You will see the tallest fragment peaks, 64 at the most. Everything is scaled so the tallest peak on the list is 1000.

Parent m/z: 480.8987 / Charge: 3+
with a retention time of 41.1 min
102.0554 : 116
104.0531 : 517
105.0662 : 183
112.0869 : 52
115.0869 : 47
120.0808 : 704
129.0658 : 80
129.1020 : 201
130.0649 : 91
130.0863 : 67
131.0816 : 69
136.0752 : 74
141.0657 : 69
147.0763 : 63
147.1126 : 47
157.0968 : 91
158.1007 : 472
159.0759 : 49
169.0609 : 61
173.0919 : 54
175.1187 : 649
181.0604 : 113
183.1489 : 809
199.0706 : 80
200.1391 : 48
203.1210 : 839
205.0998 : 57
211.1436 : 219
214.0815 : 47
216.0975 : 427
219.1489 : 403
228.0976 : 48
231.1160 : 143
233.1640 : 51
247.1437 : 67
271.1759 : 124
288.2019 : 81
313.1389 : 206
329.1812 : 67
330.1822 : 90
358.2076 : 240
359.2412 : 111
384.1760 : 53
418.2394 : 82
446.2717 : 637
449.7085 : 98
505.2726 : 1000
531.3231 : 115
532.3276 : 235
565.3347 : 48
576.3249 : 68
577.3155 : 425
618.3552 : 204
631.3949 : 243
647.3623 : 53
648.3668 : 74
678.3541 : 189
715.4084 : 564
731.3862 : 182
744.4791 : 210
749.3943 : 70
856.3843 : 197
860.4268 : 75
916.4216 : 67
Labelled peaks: {"175.1187": "y(1) +R", "288.2019": "y(2) +L", "359.2412": "y(3) +A", "446.2717": "y(4) +S", "577.3155": "y(5) +M", "678.3541": "y(6) +T", "749.3943": "y(7) +A", "231.1160": "b(2) +MV", "271.1759": "y(2)-NH3", "731.3862": "y(7)-H2O", "860.4268": "y(8)-H2O", "203.1210": "a(2)", "102.0554": "imm(E)", "104.0531": "imm(M)", "112.0869": "imm(R-NH3)"}
Possible peptides:
#1 MVSSGTEATMSALR: very high, 99%
Modified residues: none | Monoisotopic mass: 1439.6748 Da | Error: -0.4 ppm | Share of listed intensity explained: 33% | Bonds covered: 8 of 13 | From protein: Glutamate-1-semialdehyde 2,1-aminomutase (hemL, A0A0B6ABE9) | Precursor neutral mass: 1439.674 Da | Order not fixed by the main ion series: M1-V2, S3-E7

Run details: Sample source (organism): Priestia megaterium NBRC 15308 = ATCC 14581. Conditions of this sample: strain: NBRC 15308 (ATCC 14581). Proteins were digested with trypsin. Note that the instrument was Q Exactive.